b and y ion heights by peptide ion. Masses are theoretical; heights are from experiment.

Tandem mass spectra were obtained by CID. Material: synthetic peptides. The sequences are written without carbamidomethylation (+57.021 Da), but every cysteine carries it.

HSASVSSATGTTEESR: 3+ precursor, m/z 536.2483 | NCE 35
414.696 100.0 <b9++>
520.236 62.5 <y4>
673.297 62.5 <b14++>
493.731 50.0 <b11++>
621.284 50.0 <y5>
722.332 50.0 <y6>
727.337 50.0 <b8>
779.353 50.0 <y7>
262.151 37.5 <y2>
311.146 37.5 <y5++>
364.172 37.5 <b8++>
391.194 37.5 <y3>
440.704 25.0 <y8++>
608.776 25.0 <b13++>
656.300 25.0 <b7>
828.385 25.0 <b9>
476.223 12.5 <y9++>
482.236 12.5 <b5>
569.268 12.5 <b6>
880.401 12.5 <y8>

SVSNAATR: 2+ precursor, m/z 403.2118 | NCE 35
619.316 100.0 <y6>
187.108 28.0 <b2>
347.204 13.0 <y3>
310.162 6.0 <y6++>
459.220 6.0 <b5>
532.284 6.0 <y5>
276.167 5.0 <y2>
175.119 4.0 <y1>
274.140 4.0 <b3>
418.241 4.0 <y4>
388.183 3.0 <b4>
359.696 2.0 <y7++>
530.257 2.0 <b6>

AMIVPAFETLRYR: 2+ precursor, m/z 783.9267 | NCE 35
576.812 100.0 <y9++>
1152.616 82.0 <y9>
316.169 32.0 <b3>
626.346 30.0 <y10++>
708.415 20.0 <y5>
682.888 19.0 <y11++>
748.408 11.0 <y12++>
1392.734 11.0 <b12>
1229.671 9.0 <b11>
338.182 8.0 <y2>
837.458 6.0 <y6>
984.526 6.0 <y7>
1251.684 6.0 <y10>
415.237 5.0 <b4>
730.396 5.0 <b7>
1055.563 5.0 <y8>
1364.769 4.0 <y11>
528.285 3.0 <y8++>
607.367 3.0 <y4>
859.438 3.0 <b8>
492.767 2.0 <y7++>
494.283 2.0 <y3>
583.327 2.0 <b6>
419.233 1.0 <y6++>
512.290 1.0 <b5>

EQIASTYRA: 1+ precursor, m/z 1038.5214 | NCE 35
909.479 100.0 <y8>
949.474 62.0 <b8>
597.299 6.0 <y5>
668.336 4.0 <y6>
781.420 4.0 <y7>
793.373 4.0 <b7>
409.219 3.0 <y3>
510.267 3.0 <y4>
371.193 1.0 <b3>
529.262 1.0 <b5>

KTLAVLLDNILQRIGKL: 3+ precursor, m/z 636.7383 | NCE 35
890.556 100.0 <y16++>
840.033 45.0 <y15++>
783.490 19.0 <y14++>
827.546 14.0 <y7>
527.840 12.0 <y9++>
714.462 9.0 <y6>
698.438 8.0 <y12++>
739.508 7.0 <b7>
747.972 7.0 <y13++>
586.404 6.0 <y5>
968.578 6.0 <b9>
414.271 5.0 <b4>
796.498 5.0 <b14++>
854.535 5.0 <b8>
889.057 5.0 <b16++>
513.340 4.0 <b5>
626.424 4.0 <b6>
541.334 3.0 <b10++>
585.354 3.0 <y10++>
825.009 3.0 <b15++>
1081.662 3.0 <b10>
317.218 2.0 <y3>
430.302 2.0 <y4>
470.819 2.0 <y8++>
1054.673 2.0 <y9>
343.234 1.0 <b3>
484.792 1.0 <b9++>
641.896 1.0 <y11++>
940.630 1.0 <y8>

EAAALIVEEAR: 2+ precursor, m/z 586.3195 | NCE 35
603.310 100.0 <y5>
716.394 82.0 <y6>
504.241 38.0 <y4>
569.329 32.0 <b6>
829.478 31.0 <y7>
456.245 21.0 <b5>
668.398 13.0 <b7>
375.199 12.0 <y3>
900.515 10.0 <y8>
971.552 7.0 <y9>
246.156 6.0 <y2>
797.440 6.0 <b8>
343.161 5.0 <b4>
486.280 4.0 <y9++>
926.483 4.0 <b9>
997.520 4.0 <b10>
272.124 3.0 <b3>
201.087 2.0 <b2>
175.119 1.0 <y1>
415.243 1.0 <y7++>
450.761 1.0 <y8++>